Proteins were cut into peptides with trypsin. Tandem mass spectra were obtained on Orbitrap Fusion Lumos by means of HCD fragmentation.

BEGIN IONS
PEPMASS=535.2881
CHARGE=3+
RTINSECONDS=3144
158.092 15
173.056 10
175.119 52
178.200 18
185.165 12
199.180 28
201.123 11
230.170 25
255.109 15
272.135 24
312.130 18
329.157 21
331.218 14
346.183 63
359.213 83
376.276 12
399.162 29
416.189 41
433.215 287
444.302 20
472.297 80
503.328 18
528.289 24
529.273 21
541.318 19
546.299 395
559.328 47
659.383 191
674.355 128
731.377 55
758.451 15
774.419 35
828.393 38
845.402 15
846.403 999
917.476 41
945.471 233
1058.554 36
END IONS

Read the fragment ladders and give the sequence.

A neutral mass of 1602.842 Da follows from the precursor at m/z 535.2881 with charge 3+.

y series | from C-terminus | start H2O + H+ (19.018):
y1 175.119: +156.101 = R
y3 346.183: +171.064 = perhaps G + N (order unknown)
y4 433.215: +87.032 = S
y5 546.299: +113.084 = L/I
y6 659.383: +113.084 = L/I
y7 758.451: +99.068 = V
MH+ minus the last y ion: 845.40 = an open gap

b fragments, read from the N-terminus, starting with one proton (1.007):
b1 359.213: +358.206 = E with the terminal +229.16
b2 472.297: +113.084 = L/I
b3 559.328: +87.031 = S
b4 674.355: +115.027 = D
b5 731.377: +57.022 = G
b6 846.403: +115.026 = D
b7 945.471: +99.068 = V
b8 1058.554: +113.083 = L/I

Partial sequence: (+229.16)-ELSDGDVLLS[gap 171.064]R. L is written for L/I.

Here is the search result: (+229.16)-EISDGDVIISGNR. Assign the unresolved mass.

GN weighs 171.064, for the gap of 171.064.
Its calculated mass is 1602.842 Da, and the precursor gives 1602.842.

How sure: 0.99
Identified fragments:
* 846.403 = b(6)
* 546.299 = y(5)
* 433.215 = y(4)
* 945.471 = b(7)
* 659.383 = y(6)
* 674.355 = b(4)
* 359.213 = b(1)
* 472.297 = b(2)
* 346.183 = y(3)
* 731.377 = b(5)
* 175.119 = y(1)
* 559.328 = b(3)
* 416.189 = y(4)-NH3
* 917.476 = a(7)
* 828.393 = b(6)-H2O
* 1058.554 = b(8)
* 230.170 = tag ion
* 272.135 = y(2)-NH3
* 528.289 = y(5)-H2O
* 529.273 = y(5)-NH3
* 329.157 = y(3)-NH3
* 444.302 = a(2)
* 541.318 = b(3)-H2O
* 158.092 = y(1)-NH3
* 758.451 = y(7)
* 331.218 = a(1)
* 201.123 = int. IS
* 173.056 = int. DG